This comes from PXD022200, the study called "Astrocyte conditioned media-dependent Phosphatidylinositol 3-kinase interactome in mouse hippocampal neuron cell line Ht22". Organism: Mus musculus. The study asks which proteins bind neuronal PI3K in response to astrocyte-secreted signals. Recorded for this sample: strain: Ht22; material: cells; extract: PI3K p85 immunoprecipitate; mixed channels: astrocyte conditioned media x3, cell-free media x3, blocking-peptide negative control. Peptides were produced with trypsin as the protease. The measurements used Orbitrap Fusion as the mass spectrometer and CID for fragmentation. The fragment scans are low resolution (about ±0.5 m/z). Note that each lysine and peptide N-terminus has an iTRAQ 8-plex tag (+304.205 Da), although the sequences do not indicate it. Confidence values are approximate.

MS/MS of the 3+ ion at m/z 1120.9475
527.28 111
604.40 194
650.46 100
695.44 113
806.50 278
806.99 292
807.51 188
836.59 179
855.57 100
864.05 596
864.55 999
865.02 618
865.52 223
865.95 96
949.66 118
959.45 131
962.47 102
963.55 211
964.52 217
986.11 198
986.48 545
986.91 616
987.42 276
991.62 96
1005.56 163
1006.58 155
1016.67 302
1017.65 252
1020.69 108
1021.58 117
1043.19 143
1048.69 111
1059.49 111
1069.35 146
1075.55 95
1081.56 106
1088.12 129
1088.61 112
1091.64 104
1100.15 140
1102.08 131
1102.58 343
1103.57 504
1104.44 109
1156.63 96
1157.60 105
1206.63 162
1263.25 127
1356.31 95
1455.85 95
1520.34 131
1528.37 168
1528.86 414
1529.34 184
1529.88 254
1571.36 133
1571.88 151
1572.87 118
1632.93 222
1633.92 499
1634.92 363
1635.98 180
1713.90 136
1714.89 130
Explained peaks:
- b_10^2, 864.55
- y_13, 1633.92
- y_13 M+1, 1634.92
- b_9^2, 806.99
- y_5, 836.59
- b_17^2, 1206.63
- b_15^2, 1100.15
- b_18^2, 1263.25
- y_6, 949.66
- y_7, 1048.69
- y_21^3, 962.47
- y_3, 650.46
- b_22^2, 1455.85
- b_20^2, 1356.31
Assignment: N[Deamidated]GFIQSLKDDPSQ[Deamidated]SANVLGEAQK (very low, 35%) or N[Deamidated]GFIQSLKDDPSQSAN[Deamidated]VLGEAQK (very low, 15%) or NGFIQ[Deamidated]SLKDDPSQ[Deamidated]SANVLGEAQK (very low, 15%) or NGFIQSLKDDPSQ[Deamidated]SAN[Deamidated]VLGEAQK (very low, 5%)
These differ only in where the modification sits.
Precursor neutral mass: 3359.821 Da